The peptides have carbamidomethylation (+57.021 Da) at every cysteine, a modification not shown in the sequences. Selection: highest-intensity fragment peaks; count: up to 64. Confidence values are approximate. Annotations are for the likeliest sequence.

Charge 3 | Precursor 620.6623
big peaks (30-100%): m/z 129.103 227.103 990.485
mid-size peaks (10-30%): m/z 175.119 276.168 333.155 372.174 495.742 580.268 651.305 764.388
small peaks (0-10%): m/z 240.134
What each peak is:
175.119	y1 +R
580.268	y6
651.305	y7 +A
764.388	y8 +I
990.485	y10 +PE
495.742	y10 2+
240.134	b2-H2O
227.103	internal PE
372.174	internal EIE
Plausible peptides:
* KEIEELKPEIASSGSSR (0.90)
Mods: none | Chemical formula: C78H134N22O30 | Precursor mass error: +0.8 ppm | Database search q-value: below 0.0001 | Protein: Small ribosomal subunit protein RACK1 (rack-1, Q21215) | Protein positions: 271-287 | Precursor neutral mass: 1858.965 Da

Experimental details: The sample was obtained from Caenorhabditis elegans. Experimental condition: material: whole animals, neuronal proteins labelled by TurboID; genotype: pan-neuronal pkc-1(A160E) gain of function; pan-neuronal TurboID; time: young adult; extract: streptavidin-enriched proteins, total peptides. The protease used was trypsin. Mass spectrometer: Q Exactive HF. Fragmentation method: HCD.